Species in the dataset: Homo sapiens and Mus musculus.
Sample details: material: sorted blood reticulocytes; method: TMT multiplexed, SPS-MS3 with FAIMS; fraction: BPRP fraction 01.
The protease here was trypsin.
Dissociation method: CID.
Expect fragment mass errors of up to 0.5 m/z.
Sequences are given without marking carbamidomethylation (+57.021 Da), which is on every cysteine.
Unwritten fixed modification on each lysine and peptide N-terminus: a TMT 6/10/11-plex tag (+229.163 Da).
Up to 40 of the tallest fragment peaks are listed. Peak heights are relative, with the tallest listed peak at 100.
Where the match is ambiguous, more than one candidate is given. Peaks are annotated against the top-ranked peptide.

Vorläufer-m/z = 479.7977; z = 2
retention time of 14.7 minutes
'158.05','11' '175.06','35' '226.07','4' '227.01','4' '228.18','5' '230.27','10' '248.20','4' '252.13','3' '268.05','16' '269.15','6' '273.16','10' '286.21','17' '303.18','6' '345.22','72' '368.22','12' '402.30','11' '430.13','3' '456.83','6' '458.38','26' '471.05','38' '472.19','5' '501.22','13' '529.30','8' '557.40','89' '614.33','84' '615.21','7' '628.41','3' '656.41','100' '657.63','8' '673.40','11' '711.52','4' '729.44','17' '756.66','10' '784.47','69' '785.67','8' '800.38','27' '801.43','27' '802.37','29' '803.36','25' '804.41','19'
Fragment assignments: 557.40 is y5, 784.47 is b6, 471.05 is precursor-H2O++, 175.06 is y1, 458.38 is y4, 501.22 is b3, 158.05 is y1-NH3, 402.30 is b2, 785.67 is b6 M+1
Matches:
1) GDVAVIR 60%